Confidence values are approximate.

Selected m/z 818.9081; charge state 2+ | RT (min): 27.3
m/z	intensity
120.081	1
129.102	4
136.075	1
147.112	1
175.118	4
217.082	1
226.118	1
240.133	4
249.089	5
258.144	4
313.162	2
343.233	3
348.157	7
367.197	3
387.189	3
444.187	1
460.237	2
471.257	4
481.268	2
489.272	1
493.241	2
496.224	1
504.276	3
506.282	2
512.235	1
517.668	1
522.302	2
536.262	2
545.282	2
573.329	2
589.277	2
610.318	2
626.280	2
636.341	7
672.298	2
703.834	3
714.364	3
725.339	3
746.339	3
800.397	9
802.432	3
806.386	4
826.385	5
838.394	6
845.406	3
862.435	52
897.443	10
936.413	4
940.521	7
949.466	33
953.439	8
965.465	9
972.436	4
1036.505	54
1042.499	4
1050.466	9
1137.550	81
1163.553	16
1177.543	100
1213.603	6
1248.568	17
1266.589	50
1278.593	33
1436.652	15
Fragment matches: 175.12 -> y1 +R, 489.27 -> y4 +NVT, 636.34 -> y5 +F, 862.44 -> y7 +PE, 949.47 -> y8 +S, 1036.51 -> y9 +S, 1137.55 -> y10 +T, 1266.59 -> y11 +E, 258.14 -> b3 +LSG, 471.26 -> y4-H2O, 845.41 -> y7-NH3, 1248.57 -> y11-H2O, 240.13 -> b3-H2O, 120.08 -> imm(F)
ID: LSGLETSSPEFNVTR [secure, 99%]
Monoisotopic mass: 1635.8104 Da; Precursor mass error: -5.4 ppm; Cleavages seen: 9 of 14; Order taken from the database: L1-G3, P9-E10, N12-T14

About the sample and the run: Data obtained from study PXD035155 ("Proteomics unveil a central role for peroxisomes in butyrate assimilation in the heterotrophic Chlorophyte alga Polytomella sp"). Taxonomy: Polytomella sp. SAG 198.80. Conditions of this sample: strain: SAG 198.80; material: cells; medium: HBP medium with butyrate (1 gC/L); time: exponential growth phase. Enzymatic digestion was performed using trypsin. MS instrument: Q Exactive HF.